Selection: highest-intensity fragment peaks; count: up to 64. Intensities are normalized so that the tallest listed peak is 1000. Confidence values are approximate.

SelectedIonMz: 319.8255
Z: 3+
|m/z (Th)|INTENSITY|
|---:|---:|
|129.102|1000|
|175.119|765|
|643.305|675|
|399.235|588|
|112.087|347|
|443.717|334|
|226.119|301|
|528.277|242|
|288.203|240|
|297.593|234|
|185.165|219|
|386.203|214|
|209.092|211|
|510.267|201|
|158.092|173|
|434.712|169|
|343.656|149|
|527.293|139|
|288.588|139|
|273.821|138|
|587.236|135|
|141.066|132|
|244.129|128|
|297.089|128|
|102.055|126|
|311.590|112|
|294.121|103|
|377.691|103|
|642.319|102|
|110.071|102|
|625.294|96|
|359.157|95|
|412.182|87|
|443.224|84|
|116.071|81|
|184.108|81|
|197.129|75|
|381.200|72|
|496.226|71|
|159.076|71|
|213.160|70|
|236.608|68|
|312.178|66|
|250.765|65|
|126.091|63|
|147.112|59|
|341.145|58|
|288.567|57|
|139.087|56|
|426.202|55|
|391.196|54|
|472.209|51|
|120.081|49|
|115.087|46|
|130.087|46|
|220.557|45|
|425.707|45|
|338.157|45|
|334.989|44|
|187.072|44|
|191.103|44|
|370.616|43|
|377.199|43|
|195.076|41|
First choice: ADKDEQ[Ammonia-loss]IR, probability 0.75; alternatively something unlisted, probability 0.25
Measured neutral mass: 956.455 Da
Fragment ions:
- y_1, 175.12
- y_2, 288.20
- y_3, 399.24
- y_4, 528.28
- y_5, 643.31
- y_6 2+, 386.20
- y_7 2+, 443.72
- b_2, 187.07
- y_1-NH3, 158.09
- y_4-H2O, 510.27
- y_5-H2O, 625.29
- y_6-H2O 2+, 377.20
- y_6-NH3 2+, 377.69
- y_7-H2O 2+, 434.71
- b_4-H2O, 412.18
- a_2, 159.08
- internal DK, 244.13
- internal DKD, 359.16
- Imm-E, 102.06
- Imm-R-NH3, 112.09

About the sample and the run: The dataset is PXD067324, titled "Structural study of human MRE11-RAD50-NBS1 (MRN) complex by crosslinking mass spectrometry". The material is from Homo sapiens. Conditions of this sample: material: purified recombinant MRN complex with ATM and DNA; strain: Expi293F (expression host); treatment: BS3 crosslinking with 80 bp dsDNA, ATP and ATM; extract: in-gel trypsin digest. Digestion was done with trypsin. For these measurements the instrument was Orbitrap Exploris 480. The peak lists were processed by MaxQuant, which moves fragments of known charge to their 1+ m/z.